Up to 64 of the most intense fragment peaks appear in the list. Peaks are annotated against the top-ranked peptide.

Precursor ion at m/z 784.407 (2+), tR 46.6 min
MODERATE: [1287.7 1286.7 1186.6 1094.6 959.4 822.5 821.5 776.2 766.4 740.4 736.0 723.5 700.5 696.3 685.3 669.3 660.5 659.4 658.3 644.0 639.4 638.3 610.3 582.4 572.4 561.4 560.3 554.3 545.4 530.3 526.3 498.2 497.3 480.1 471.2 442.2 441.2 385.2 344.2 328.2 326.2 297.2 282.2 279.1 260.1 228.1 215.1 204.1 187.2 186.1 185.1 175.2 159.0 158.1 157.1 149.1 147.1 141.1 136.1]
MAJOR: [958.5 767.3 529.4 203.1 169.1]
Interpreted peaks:
136.1,Imm-Y
141.1,a2
157.1,y1-H2O
159.0,Imm-W
169.1,b2
175.2,y1
282.2,b3
497.3,b5
529.4,y4
530.3,y4 iso1
582.4,a6
610.3,b6
644.0,y10^2
658.3,y5
700.5,y11^2
736.0,y12^2
821.5,y6
958.5,y7
959.4,y7 iso1
1286.7,y10
1287.7,y10 iso1
Best candidate: PAITNLHYEPAWR
Match confidence: secure
Bond coverage: 9 of 12 | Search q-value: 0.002 | From protein: Uncharacterized protein (Tb08.5H5.480, Q57UJ2) | Position in protein: 153-165

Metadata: The sample derives from Trypanosoma brucei. Conditions of this sample: strain: procyclic form 29-13; material: mitochondrial extract; extract: streptavidin pulldown of biotinylated proteins; genotype: RESC6-TurboID, RESC14 RNAi. The enzyme used for digestion was trypsin. Mass spectrometer Orbitrap Fusion Lumos, fragmentation HCD. Expect fragment mass errors of up to 0.5 m/z.